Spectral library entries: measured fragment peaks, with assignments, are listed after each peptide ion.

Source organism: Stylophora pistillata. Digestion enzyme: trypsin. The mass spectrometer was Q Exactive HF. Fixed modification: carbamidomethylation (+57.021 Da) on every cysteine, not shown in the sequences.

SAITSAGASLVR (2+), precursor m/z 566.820
```
101.071 40
112.087 54 Imm-R-NH3
120.081 187
129.102 121
131.081 153 a2
136.075 56
143.117 67
147.112 35
155.081 36
157.133 66 AI-CO internal
158.092 57 y1-NH3
159.076 288 b2
169.133 35
171.076 36 TS-H2O internal
171.112 58
173.128 84 SL-CO internal
175.119 428 y1
185.128 66 AI internal
185.164 81 LV-CO internal
187.144 102 IT-CO internal
189.086 36 TS internal
197.128 63 IT-H2O internal
201.123 84 SL internal
213.064 47
213.159 42 LV internal
215.139 194 IT internal
227.138 82
240.097 34
240.158 40
242.112 47
255.144 42
258.144 75
267.156 40
272.159 142 b3
273.118 38
274.186 48 y2
284.159 41
286.175 40 AIT internal
288.202 47
329.143 46
355.197 76 b4-H2O
373.208 96 b4
387.271 36 y3
400.182 38
409.218 35
435.198 169
442.230 35 b5-H2O
442.275 47
474.301 54 y4
498.339 94
531.269 80
545.338 56 y5
548.245 67
569.375 106
602.360 580 y6
644.353 48
668.443 35
673.398 436 y7
742.421 35 y8-H2O
753.411 45
760.429 743 y8
843.464 55 y9-H2O
861.477 999 y9
974.558 123 y10
```
Posterior probability: 0.99